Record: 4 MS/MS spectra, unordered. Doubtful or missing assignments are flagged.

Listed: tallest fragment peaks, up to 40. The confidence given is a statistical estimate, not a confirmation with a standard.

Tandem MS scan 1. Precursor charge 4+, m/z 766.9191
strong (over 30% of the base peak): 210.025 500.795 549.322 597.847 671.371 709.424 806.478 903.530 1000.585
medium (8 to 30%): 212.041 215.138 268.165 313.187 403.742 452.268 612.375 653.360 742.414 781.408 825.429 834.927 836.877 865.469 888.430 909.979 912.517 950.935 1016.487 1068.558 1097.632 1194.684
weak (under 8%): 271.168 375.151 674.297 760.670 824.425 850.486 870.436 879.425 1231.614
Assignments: 215.14 b(2); 268.17 b(3)-H2O; 313.19 PSK internal; 375.15 TASD internal; 403.74 y(8)++; 452.27 y(9)++; 500.80 y(10)++; 549.32 y(11)++; 597.85 y(12)++; 612.38 y(6); 709.42 y(7); 806.48 y(8); 834.93 b(18)-H2O++; 888.43 b(9); 903.53 y(9); 1000.59 y(10); 1016.49 b(11); 1097.63 y(11); 1194.68 y(12)
Top candidate: ITASDVETAAGIAPSKSSIAPPPPPPPPVTAK
Match probability: 90%
Not ruled out: -
Precursor mass error: -0.6 ppm

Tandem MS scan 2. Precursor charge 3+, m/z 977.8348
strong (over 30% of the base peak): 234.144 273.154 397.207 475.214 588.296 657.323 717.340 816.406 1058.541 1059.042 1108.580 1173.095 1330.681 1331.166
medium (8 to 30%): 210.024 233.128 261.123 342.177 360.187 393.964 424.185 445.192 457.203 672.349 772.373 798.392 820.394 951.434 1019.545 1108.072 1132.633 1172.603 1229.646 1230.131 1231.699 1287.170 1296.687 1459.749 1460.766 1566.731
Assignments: 233.13 YP-CO internal; 234.14 y(2); 261.12 YP internal; 273.15 b(3); 342.18 b(4)-H2O; 360.19 b(4); 397.21 y(3); 424.19 YPY internal; 445.19 SDLE internal; 457.20 b(5)-H2O; 475.21 b(5); 588.30 b(6); 657.32 y(5); 717.34 b(7); 798.39 b(8)-H2O; 816.41 b(8); 820.39 y(6); 951.43 y(7); 1058.54 y(18)++; 1108.07 y(19)++; 1172.60 y(20)++
Top candidate: SGKSDLEVPIAIRPTSETVMYPYYSK
Match probability: 90%
Not ruled out: -
Precursor mass error: +3.1 ppm

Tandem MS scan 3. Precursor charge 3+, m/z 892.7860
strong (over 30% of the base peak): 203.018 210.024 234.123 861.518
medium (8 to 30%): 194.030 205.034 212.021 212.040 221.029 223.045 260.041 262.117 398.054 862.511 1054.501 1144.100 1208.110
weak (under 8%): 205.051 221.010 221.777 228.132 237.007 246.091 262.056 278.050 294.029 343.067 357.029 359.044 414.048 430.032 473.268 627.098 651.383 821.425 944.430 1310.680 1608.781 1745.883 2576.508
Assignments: 234.12 a(2); 262.12 b(2); 651.38 y(5); 861.52 y(7); 1208.11 y(22)++; 1608.78 y(14); 1745.88 y(15)
Top candidate: NFEGGTVILHNAGNFEDPLSLYLR
Match probability: 60%
Not ruled out: something unlisted, 40%

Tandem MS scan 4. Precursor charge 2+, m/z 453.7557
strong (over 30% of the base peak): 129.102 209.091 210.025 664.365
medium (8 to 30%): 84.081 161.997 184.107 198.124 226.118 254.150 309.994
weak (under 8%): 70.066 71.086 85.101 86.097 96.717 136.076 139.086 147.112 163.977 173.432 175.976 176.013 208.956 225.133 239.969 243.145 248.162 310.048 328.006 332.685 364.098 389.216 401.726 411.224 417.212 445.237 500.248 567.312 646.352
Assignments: 70.07 immonium P; 84.08 immonium K-NH3; 129.10 y(1)-H2O; 136.08 immonium Y; 147.11 y(1); 225.13 b(2)-H2O; 226.12 b(2)-NH3; 243.15 b(2); 248.16 y(2); 254.15 PGV internal; 332.69 y(6)++; 411.22 y(3); 417.21 PGVY internal; 445.24 parent-NH3++; 567.31 y(5); 646.35 y(6)-H2O; 664.37 y(6)
Top candidate: NKPGVYTK
Match probability: 85%
Not ruled out: something unlisted, 15%
Precursor mass error: -0.2 ppm

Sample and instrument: Species of origin: Arabidopsis thaliana. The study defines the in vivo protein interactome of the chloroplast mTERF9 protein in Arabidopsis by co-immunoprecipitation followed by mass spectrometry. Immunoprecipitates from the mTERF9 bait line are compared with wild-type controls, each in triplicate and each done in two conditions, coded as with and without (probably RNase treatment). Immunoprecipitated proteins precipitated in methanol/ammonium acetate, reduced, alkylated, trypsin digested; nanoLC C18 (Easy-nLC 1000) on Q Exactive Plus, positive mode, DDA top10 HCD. The protease used was trypsin.